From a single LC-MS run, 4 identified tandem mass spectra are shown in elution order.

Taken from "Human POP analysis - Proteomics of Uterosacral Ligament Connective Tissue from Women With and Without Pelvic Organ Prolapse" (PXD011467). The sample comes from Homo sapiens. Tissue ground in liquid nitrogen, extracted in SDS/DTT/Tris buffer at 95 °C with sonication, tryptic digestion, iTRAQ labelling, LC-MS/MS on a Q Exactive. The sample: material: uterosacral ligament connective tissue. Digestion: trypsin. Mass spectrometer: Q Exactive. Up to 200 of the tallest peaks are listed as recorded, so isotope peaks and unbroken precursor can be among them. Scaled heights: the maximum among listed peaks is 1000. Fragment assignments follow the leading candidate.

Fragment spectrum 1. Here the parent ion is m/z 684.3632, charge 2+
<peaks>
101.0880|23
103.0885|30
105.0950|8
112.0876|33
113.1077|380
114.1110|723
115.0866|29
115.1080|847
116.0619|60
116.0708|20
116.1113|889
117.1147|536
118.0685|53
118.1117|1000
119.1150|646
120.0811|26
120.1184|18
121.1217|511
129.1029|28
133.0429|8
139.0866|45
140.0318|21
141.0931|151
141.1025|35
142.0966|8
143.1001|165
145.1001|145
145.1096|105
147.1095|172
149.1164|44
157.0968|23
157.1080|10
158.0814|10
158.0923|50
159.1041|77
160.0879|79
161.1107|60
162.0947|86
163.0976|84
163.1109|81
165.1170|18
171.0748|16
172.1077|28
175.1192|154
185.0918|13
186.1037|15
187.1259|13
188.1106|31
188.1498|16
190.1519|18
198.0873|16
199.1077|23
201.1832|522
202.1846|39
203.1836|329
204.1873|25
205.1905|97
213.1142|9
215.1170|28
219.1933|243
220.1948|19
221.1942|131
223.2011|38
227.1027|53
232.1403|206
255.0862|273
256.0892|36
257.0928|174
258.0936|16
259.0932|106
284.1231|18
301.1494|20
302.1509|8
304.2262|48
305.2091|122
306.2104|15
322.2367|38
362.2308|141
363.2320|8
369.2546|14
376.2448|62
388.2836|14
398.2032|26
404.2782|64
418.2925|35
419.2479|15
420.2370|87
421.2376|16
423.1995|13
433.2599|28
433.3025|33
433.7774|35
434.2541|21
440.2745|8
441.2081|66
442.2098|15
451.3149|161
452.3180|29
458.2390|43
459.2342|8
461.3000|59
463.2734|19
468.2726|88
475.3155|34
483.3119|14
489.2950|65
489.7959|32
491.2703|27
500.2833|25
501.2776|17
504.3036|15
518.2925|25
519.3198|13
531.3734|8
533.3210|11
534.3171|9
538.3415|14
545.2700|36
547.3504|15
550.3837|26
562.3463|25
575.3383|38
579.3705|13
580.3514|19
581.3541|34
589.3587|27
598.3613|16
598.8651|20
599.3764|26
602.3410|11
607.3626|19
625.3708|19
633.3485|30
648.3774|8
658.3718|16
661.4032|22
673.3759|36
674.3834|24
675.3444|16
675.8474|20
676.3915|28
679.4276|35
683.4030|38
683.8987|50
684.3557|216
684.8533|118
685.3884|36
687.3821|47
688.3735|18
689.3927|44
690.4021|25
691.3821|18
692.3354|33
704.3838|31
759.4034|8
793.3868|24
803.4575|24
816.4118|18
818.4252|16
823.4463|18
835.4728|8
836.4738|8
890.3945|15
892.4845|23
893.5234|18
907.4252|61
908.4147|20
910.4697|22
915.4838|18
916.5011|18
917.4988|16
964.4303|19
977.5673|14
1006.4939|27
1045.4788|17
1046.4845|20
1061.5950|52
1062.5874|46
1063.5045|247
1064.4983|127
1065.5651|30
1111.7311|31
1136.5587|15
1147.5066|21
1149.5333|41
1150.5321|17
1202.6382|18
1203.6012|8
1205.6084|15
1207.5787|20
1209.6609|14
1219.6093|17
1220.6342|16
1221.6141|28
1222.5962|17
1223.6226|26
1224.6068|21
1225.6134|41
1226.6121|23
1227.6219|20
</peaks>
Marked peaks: 175.1192 y1 +R, 232.1403 y2 +G, 458.2390 y4 +PE, 545.2700 y5 +S, 692.3354 y6 +F, 793.3868 y7 +T, 907.4252 y8 +N, 1006.4939 y9 +V, 362.2308 b1 +[iTRAQ8plex]-G, 461.3000 b2 +V, 575.3383 b3 +N, 676.3915 b4 +T, 823.4463 b5 +F, 157.1080 y1-18, 158.0923 y1-17, 215.1170 y2-17, 441.2081 y4-17, 890.3945 y8-17, 658.3718 b4-18, 892.4845 b6-18, 433.3025 a2, 547.3504 a3, 675.8474 prec-17(2+), 112.0876 imm. R-17, 113.1077 reporter, 114.1110 reporter, 115.1080 reporter, 116.1113 reporter, 117.1147 reporter, 118.1117 reporter, 119.1150 reporter, 120.1184 reporter, 121.1217 reporter, 363.2320 b1 isotope, 442.2098 y4-17 isotope
Best candidate: [iTRAQ8plex]-GVNTFSPEGR (0.99)

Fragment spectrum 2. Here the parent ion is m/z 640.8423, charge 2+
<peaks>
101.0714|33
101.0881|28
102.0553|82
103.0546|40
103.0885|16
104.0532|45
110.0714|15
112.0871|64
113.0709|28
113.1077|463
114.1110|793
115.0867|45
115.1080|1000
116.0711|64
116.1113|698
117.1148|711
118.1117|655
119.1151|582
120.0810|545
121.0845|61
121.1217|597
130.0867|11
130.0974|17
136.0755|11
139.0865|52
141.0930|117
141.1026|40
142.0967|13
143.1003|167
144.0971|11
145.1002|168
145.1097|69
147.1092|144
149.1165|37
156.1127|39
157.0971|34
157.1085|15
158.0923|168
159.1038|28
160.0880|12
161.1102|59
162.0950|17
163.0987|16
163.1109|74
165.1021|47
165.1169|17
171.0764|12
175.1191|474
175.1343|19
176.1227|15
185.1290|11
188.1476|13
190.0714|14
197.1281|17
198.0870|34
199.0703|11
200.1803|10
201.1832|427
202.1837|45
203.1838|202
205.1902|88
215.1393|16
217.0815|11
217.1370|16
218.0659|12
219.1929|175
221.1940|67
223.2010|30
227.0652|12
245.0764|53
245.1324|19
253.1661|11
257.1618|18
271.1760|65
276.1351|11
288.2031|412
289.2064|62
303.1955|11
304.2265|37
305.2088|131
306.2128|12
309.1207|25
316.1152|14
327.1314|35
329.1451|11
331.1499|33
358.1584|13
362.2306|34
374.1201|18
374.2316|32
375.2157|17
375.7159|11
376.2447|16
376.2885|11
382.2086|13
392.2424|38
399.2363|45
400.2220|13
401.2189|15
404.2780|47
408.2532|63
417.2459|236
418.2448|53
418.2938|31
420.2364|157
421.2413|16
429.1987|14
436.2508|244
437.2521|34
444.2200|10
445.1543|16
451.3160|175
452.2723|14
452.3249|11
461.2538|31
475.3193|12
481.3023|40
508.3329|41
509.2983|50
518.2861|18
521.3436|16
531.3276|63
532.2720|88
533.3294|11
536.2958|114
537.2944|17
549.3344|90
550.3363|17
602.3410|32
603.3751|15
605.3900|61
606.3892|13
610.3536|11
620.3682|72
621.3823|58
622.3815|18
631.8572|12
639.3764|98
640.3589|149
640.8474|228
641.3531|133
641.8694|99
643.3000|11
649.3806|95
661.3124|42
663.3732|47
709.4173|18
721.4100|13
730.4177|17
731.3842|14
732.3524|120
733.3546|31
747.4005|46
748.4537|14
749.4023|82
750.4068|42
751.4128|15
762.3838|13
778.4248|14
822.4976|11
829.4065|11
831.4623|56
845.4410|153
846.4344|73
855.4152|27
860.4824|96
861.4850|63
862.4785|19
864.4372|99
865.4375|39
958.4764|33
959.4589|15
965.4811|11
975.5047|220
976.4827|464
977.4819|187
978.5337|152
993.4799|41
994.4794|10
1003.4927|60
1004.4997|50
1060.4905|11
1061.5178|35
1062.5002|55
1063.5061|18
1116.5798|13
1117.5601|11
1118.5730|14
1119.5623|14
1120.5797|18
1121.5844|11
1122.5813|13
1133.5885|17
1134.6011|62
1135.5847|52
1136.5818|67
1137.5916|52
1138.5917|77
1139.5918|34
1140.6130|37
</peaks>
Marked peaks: 175.1191 y1 +R, 288.2031 y2 +L, 417.2459 y3 +E, 532.2720 y4 +D, 661.3124 y5 +E, 732.3524 y6 +A, 845.4410 y7 +L, 436.2508 b1 +[iTRAQ8plex]-M, 549.3344 b2 +L, 620.3682 b3 +A, 749.4023 b4 +E, 864.4372 b5 +D, 993.4799 b6 +E, 157.1085 y1-18, 158.0923 y1-17, 271.1760 y2-17, 399.2363 y3-18, 400.2220 y3-17, 643.3000 y5-18, 358.1584 y6-17(2+), 531.3276 b2-18, 408.2532 a1, 521.3436 a2, 965.4811 a6, 316.1152 internal AED, 374.1201 internal EDE, 429.1987 internal LAED, 445.1543 internal AEDE, 102.0553 imm. E, 104.0532 imm. M, 112.0871 imm. R-17, 305.2088 whole tag, 113.1077 reporter, 114.1110 reporter, 115.1080 reporter, 116.1113 reporter, 117.1148 reporter, 118.1117 reporter, 119.1151 reporter, 121.1217 reporter, 176.1227 y1 isotope, 289.2064 y2 isotope, 306.2128 whole tag isotope, 437.2521 b1 isotope, 550.3363 b2 isotope, 733.3546 y6 isotope, 750.4068 b4 isotope, 751.4128 b4 2nd isotope, 865.4375 b5 isotope, 994.4794 b6 isotope
Best candidate: [iTRAQ8plex]-MLAEDELR (0.99)

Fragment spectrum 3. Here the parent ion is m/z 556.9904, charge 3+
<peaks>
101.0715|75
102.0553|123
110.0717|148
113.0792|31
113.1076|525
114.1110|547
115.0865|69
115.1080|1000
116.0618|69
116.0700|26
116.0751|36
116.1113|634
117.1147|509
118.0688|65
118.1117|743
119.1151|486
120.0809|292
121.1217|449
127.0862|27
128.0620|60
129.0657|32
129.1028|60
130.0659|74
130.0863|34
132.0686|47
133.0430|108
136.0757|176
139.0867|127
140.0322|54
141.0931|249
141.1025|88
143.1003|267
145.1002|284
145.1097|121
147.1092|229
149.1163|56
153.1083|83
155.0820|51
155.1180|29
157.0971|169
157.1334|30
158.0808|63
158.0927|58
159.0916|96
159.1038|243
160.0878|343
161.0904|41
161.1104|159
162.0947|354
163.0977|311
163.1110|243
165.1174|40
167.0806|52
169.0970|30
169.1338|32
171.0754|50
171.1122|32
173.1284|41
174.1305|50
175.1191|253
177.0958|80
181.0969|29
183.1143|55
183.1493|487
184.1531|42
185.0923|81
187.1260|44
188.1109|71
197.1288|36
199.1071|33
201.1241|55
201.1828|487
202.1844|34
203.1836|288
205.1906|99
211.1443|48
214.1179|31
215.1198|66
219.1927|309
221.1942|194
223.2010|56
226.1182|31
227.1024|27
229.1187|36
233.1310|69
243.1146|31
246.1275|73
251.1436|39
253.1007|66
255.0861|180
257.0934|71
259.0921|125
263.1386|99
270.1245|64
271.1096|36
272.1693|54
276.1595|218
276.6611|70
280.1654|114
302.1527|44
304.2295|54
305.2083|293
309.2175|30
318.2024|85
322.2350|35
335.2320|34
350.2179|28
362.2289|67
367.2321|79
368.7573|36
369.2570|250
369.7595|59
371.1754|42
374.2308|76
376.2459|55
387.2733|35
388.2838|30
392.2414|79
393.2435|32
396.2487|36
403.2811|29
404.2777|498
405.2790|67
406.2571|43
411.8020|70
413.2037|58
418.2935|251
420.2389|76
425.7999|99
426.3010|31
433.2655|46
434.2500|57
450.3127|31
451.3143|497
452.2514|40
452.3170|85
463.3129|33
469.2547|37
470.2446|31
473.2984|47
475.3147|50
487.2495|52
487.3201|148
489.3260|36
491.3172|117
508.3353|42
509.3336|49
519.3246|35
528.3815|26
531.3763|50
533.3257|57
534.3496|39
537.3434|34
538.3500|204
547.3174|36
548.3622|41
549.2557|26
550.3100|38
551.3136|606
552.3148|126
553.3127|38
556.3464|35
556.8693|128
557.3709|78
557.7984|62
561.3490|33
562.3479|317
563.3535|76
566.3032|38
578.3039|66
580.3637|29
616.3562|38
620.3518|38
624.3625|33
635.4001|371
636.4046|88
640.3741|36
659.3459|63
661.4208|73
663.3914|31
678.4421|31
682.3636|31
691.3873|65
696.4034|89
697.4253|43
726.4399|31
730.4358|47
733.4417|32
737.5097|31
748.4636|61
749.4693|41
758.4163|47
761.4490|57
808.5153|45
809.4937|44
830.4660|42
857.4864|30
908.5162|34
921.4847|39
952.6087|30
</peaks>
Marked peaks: 451.3143 y1 +K[iTRAQ8plex], 538.3500 y2 +S, 635.4001 y3 +P, 318.2024 y3(2+), 908.5162 y5 +C[Carbamidomethyl]L, 404.2777 b1 +[iTRAQ8plex]-V, 551.3136 b2 +M[Oxidation], 761.4490 b4 +PI, 921.4847 b5 +C[Carbamidomethyl], 857.4864 b5-64, 133.0430 imm. C(cam), 305.2083 whole tag, 113.1076 reporter, 114.1110 reporter, 115.1080 reporter, 116.1113 reporter, 117.1147 reporter, 118.1117 reporter, 119.1151 reporter, 121.1217 reporter, 405.2790 b1 isotope, 452.3170 y1 isotope, 552.3148 b2 isotope, 636.4046 y3 isotope
Best candidate: [iTRAQ8plex]-VM[Oxidation]PIC[Carbamidomethyl]LPSK[iTRAQ8plex] (0.99)

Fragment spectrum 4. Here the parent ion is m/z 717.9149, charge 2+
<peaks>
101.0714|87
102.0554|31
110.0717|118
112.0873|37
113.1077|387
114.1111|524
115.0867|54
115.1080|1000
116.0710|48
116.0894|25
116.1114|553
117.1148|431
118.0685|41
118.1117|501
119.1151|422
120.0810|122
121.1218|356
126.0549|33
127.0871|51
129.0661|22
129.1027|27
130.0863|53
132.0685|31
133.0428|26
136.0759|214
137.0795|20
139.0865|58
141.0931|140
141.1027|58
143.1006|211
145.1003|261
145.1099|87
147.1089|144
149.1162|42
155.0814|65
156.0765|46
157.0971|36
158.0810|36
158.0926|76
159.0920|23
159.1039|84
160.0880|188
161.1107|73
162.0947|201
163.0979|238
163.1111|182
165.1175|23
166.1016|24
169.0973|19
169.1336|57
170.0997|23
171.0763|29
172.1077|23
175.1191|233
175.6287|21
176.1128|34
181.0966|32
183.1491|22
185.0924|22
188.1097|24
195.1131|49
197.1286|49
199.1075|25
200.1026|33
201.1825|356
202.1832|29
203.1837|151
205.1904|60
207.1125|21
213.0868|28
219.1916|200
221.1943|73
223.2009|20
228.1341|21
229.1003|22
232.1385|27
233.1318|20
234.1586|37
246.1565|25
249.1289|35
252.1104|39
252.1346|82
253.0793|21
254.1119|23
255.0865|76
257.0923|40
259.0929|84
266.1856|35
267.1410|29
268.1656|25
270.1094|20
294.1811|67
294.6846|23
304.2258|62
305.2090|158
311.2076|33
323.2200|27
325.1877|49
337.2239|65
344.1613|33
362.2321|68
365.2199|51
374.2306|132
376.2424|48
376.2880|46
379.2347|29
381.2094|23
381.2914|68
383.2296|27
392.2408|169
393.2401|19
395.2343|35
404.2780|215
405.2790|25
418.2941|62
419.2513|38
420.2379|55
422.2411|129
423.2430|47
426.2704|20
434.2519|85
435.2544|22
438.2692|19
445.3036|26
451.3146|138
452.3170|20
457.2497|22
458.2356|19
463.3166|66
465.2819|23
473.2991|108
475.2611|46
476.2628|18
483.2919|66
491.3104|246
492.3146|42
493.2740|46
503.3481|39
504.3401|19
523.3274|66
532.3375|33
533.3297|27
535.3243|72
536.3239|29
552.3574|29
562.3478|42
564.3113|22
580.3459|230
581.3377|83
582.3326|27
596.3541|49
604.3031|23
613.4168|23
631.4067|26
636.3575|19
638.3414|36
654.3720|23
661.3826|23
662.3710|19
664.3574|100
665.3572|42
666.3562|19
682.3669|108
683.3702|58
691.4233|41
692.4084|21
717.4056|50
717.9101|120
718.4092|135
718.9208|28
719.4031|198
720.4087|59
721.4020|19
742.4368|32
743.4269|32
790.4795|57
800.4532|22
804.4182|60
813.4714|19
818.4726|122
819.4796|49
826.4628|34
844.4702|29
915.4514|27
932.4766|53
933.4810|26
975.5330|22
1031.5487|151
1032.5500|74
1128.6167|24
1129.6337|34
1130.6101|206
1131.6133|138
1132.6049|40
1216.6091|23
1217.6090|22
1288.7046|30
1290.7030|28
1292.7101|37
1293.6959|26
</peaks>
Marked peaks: 175.1191 y1 +R, 246.1565 y2 +A, 475.2611 y4 +QT, 604.3031 y5 +E, 804.4182 y7 +SL, 932.4766 y8 +Q, 1031.5487 y9 +V, 404.2780 b1 +[iTRAQ8plex]-V, 503.3481 b2 +V, 631.4067 b3 +Q, 158.0926 y1-17, 457.2497 y4-18, 458.2356 y4-17, 915.4514 y8-17, 376.2880 a1, 717.9101 prec(2+), 101.0714 imm. Q, 102.0554 imm. E, 112.0873 imm. R-17, 305.2090 whole tag, 113.1077 reporter, 114.1111 reporter, 115.1080 reporter, 116.1114 reporter, 117.1148 reporter, 118.1117 reporter, 119.1151 reporter, 121.1218 reporter, 405.2790 b1 isotope, 476.2628 y4 isotope, 718.4092 prec(2+) isotope, 933.4810 y8 isotope, 1032.5500 y9 isotope
Best candidate: [iTRAQ8plex]-VVQSLEQTAR (0.90)